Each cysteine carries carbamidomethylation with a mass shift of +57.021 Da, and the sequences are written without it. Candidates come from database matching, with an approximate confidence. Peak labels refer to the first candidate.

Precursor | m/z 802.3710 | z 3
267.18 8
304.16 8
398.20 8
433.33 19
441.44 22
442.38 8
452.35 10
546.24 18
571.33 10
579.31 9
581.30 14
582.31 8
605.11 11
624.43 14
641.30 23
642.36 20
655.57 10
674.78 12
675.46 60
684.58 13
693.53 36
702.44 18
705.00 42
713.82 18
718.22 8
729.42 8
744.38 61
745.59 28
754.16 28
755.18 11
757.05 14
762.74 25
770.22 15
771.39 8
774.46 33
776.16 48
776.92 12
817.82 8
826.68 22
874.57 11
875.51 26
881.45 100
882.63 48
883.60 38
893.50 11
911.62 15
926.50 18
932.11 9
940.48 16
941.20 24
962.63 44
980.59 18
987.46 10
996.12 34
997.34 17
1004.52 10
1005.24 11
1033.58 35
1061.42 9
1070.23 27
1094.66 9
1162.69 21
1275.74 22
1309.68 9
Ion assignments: 267.18 is b2, 398.20 is b3, 441.44 is y6++, 452.35 is y3, 581.30 is y4, 605.11 is y9++, 641.30 is b5, 655.57 is y10++, 705.00 is y11++, 713.82 is y17+++ or b12++, 744.38 is y5, 762.74 is y12++ or b13++, 826.68 is y13++, 881.45 is y6, 882.63 is y6 iso1, 940.48 is y15++, 980.59 is y7, 1004.52 is y16++, 1070.23 is y17++, 1094.66 is y8, 1309.68 is y10
Peptide call: [Formyl]-THMQDLKDVTNNVHYENYR
Estimated confidence: 0.80
Also possible: T[Formyl]HMQDLKDVTNNVHYENYR (prob. 0.10)

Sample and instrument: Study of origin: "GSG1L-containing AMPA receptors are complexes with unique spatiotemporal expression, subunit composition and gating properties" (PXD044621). The specimen is from Rattus norvegicus. The sample: material: brain membranes; extract: affinity purified protein complexes, in-gel tryptic digest. Digestion was done with trypsin. MS used: LTQ Orbitrap Elite. Expect fragment mass errors of up to 0.5 m/z.